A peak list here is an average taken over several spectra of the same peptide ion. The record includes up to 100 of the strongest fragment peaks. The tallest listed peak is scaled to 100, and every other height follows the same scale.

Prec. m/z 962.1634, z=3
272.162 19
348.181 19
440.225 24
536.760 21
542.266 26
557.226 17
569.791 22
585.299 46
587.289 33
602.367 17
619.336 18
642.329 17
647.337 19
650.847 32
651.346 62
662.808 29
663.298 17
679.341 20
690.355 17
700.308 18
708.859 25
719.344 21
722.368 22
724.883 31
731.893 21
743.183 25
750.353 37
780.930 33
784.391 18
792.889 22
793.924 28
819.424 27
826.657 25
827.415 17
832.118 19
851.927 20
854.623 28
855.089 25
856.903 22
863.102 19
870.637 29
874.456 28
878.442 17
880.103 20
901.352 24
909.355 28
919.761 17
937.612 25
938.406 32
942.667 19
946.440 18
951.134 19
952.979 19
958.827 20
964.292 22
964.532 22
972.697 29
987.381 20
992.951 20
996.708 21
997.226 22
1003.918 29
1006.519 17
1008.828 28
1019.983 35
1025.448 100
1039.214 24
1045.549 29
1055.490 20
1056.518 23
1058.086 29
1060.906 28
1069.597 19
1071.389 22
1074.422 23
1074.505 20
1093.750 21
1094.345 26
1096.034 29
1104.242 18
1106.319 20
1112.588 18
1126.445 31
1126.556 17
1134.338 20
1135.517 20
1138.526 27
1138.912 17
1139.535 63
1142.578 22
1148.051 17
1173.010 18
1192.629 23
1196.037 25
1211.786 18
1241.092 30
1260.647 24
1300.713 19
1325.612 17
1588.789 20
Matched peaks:
- y4, 440.225
- b5, 542.266
- y10++, 569.791
- b11-H2O++, 585.299
- y5, 587.289
- b12-NH3++, 642.329
- b12++, 650.847
- y11++, 662.808
- y12++, 719.344
- y6, 750.353
- b14++, 780.930
- y13-NH3++, 784.391
- y13++, 792.889
- y23+++, 880.103
- y8, 938.406
- y9, 1025.448
- b10-H2O, 1056.518
- b10, 1074.505
- y10, 1138.526
- b12, 1300.713
Peptide call: VFSAHFGQLSIIFLWLSGMYFHGAR, probable
Mods: none | Formula: C140H198N34O31S | Calculated mass: 2883.4683 Da | Cleavages seen: 12 of 24 | From protein: Photosystem I P700 chlorophyll a apoprotein A1 (psaA, P04966) | Position in protein: 71-95 | Order taken from the database: V1-F2, S3-H5, F6-S10, G18-M19, H22-R25

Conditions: The sample under study is from Zea mays. MS/MS fragmentation: CID.